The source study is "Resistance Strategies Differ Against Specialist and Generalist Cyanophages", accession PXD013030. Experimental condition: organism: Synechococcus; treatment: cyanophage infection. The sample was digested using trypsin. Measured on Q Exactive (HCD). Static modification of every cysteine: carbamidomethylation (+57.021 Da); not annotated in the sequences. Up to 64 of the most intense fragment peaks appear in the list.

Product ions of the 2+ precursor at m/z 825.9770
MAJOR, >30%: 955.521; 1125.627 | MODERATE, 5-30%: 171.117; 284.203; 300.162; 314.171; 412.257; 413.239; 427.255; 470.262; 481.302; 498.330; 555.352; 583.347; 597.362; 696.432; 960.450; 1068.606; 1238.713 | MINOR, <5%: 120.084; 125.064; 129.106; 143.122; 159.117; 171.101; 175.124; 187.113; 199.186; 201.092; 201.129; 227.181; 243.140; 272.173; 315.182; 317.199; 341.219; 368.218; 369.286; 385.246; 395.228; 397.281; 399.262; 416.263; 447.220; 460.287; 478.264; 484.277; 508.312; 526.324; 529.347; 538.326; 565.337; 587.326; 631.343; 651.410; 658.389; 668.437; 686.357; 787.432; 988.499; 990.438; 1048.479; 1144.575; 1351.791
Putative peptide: VAELLGLPAEELVAAR (99%)
Modified residues: none | Molecular formula: C74H127N19O23 | Error: +2.6 ppm | Intensity explained: 64% | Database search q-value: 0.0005
Peak labels:
  314.171 int AEL
  385.246 a4
  395.228 b4-H2O
  397.281 int LLGL
  413.239 b4
  416.263 y4
  427.255 int AELL
  478.264 y9^2
  498.330 a5
  508.312 b5-H2O
  526.324 b5
  529.347 y5
  555.352 a6
  565.337 b6-H2O
  583.347 b6
  658.389 y6
  668.437 a7
  696.432 b7
  787.432 y7
  955.521 y9
  1068.606 y10
  1125.627 y11
  1238.713 y12
  1351.791 y13